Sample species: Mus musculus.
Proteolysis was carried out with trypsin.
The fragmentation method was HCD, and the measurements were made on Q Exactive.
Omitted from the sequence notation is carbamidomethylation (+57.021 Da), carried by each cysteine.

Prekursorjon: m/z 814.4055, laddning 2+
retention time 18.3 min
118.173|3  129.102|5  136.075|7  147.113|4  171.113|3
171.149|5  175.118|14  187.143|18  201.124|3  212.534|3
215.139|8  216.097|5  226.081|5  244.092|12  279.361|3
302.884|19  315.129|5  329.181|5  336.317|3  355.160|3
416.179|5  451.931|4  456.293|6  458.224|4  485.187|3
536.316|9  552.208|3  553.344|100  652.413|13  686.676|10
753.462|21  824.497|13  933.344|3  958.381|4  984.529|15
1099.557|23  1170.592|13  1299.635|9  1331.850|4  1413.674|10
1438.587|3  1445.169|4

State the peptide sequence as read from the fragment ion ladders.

Neutral precursor mass: 1626.796 Da, from m/z 814.4055 at charge 2+.

y fragments, read from the C-terminus, starting with one water and one proton (19.018):
y1 175.118: +156.100 = R
y? 456.293: +281.175 = a gap, not read here
y? 553.344: +97.051 = P
y? 652.413: +99.069 = V
y? 753.462: +101.049 = T
y? 824.497: +71.035 = A
y? 984.529: +160.032 = C(+57.02)
y? 1099.557: +115.028 = D
y? 1170.592: +71.035 = A
y? 1299.635: +129.043 = E
y? 1413.674: +114.039 = N
Beyond the last y ion, up to the whole peptide (MH+): 214.13 = tentatively L/I + T, order unknown

b ladder (N-terminus first), start = proton (1.007):
b2 215.139: +214.132 = tentatively L/I + T, order unknown
b3 329.181: +114.042 = N
b4 458.224: +129.043 = E

These steps get as far as [gap 214.132]NEADCATVP[gap 281.175]R, leaving the gaps open.

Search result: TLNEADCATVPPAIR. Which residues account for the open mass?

TL accounts for the 214.132 gap (calc. 214.132).
PAI accounts for the 281.175 gap (calc. 281.174).
Total: 1626.804 Da calculated, 1626.796 Da from the precursor.

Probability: 0.99
Fragment assignments:
m/z 175.118: y1
m/z 456.293: y4
m/z 553.344: y5
m/z 652.413: y6
m/z 753.462: y7
m/z 824.497: y8
m/z 984.529: y9
m/z 1099.557: y10
m/z 1170.592: y11
m/z 1299.635: y12
m/z 1413.674: y13
m/z 215.139: b2
m/z 329.181: b3
m/z 458.224: b4
m/z 536.316: y5-NH3
m/z 187.143: a2
m/z 201.124: int. TV
m/z 216.097: int. NE-CO
m/z 226.081: int. NE-H2O
m/z 244.092: int. NE
m/z 315.129: int. NEA